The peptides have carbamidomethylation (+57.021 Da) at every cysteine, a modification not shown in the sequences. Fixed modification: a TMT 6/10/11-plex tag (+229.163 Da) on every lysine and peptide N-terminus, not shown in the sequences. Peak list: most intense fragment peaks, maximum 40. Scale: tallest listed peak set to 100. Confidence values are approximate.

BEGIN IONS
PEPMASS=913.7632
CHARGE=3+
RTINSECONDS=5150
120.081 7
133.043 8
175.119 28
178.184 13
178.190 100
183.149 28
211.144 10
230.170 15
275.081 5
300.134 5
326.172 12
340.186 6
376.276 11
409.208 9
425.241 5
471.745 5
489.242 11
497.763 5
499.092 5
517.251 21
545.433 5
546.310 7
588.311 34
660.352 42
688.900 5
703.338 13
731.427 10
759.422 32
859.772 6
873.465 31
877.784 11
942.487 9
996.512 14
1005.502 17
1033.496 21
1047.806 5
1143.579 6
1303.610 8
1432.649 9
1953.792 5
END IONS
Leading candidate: TNTNVNCPIECFM(ox)PLDVQADR (prob. 0.90)
PTMs: oxidation on M13 | Mass error: +0.5 ppm | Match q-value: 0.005 | Protein's organism: Homo sapiens | Neutral mass: 2738.268 Da
Marked peaks: b4 = 660.352, y5 = 588.311, b5 = 759.422, b6 = 873.465, y1 = 175.119, b7 = 1033.496, a7 = 1005.502, cleaved tag = 230.170, y9-CH4SO = 996.512, y6 = 703.338, internal PLD = 326.172, y4 = 489.242, a5 = 731.427, y12-CH4SO = 1432.649, C(cam) immonium = 133.043, y11-CH4SO = 1303.610, b3 = 546.310, F immonium = 120.081, internal PIE = 340.186, y10-CH4SO = 1143.579, internal PLDV = 425.241

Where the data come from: The analysed material came from Homo sapiens. The study examines how exposure to conventional glucose-based peritoneal dialysis fluid changes the proteome of peritoneal vascular endothelium. Omental arterioles were micro-dissected from biopsies of children on peritoneal dialysis and of age-matched controls with normal renal function, then compared by TMT multiplexed proteomics; a parallel in vitro endothelial cell model tested dialysis fluid with and without alanyl-glutamine. Protein digestion was performed with trypsin. The instrument in this experiment was Q Exactive; ions were fragmented by HCD.